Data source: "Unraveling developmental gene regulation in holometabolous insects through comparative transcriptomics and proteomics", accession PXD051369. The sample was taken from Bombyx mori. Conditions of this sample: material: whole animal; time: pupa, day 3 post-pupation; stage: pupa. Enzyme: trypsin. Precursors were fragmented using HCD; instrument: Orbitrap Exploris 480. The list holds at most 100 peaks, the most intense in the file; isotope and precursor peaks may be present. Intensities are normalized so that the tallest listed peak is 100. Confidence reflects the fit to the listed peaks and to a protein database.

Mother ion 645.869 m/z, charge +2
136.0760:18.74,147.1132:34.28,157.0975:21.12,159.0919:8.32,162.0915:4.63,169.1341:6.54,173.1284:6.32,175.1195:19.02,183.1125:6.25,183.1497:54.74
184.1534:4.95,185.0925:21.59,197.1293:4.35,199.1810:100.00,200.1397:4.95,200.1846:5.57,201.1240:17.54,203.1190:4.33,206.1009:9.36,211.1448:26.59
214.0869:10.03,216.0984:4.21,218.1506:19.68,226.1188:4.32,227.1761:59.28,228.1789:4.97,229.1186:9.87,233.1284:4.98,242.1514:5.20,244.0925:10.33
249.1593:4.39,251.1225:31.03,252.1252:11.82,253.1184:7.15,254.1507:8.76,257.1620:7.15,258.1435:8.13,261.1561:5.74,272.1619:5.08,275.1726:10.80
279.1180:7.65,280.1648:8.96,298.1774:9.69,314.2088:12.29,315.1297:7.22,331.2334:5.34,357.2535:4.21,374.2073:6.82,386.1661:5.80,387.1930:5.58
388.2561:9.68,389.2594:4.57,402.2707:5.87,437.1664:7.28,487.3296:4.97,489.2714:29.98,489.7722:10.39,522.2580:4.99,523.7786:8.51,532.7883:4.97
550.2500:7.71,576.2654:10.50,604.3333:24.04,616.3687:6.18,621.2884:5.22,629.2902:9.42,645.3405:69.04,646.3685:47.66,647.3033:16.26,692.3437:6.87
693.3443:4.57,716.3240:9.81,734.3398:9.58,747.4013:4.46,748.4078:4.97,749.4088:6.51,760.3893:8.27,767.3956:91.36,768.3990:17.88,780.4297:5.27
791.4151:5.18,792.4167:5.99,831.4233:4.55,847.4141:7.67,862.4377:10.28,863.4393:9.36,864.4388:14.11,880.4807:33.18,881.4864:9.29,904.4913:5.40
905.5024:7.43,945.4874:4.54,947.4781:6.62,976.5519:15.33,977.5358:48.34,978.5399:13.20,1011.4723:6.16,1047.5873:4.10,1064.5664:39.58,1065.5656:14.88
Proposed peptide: LLSPIYDSAIAK 0.99
Modifications: none
Share of listed intensity explained: 59%
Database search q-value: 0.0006
Residues whose order the peaks leave open: D7-S8
Peak annotations: imm Y at 136.0760, y1 at 147.1132, internal-SP-CO at 157.0975, internal-PI-CO at 183.1497, internal-PI-CO 13C at 184.1534, internal-SP at 185.0925, a2 at 199.1810, y2-H2O at 200.1397, a2 13C at 200.1846, y2-NH3 at 201.1240, internal-PI at 211.1448, y2 at 218.1506, b2 at 227.1761, b2 13C at 228.1789, internal-SAI-H2O at 254.1507, internal-SAI at 272.1619, internal-LSP-H2O at 280.1648, internal-LSP at 298.1774, b3 at 314.2088, y3 at 331.2334, internal-PIY at 374.2073, y4 at 402.2707, internal-YDSA at 437.1664, y9^2 at 489.2714, y9^2 13C at 489.7722, y10-H2O^2 at 523.7786, y10^2 at 532.7883, internal-PIYDS at 576.2654, y6 at 604.3333, internal-PIYDSA at 647.3033, y7 at 767.3956, y7 13C at 768.3990, y8 at 880.4807, y8 13C at 881.4864, y9 at 977.5358, y9 13C at 978.5399, y10 at 1064.5664, y10 13C at 1065.5656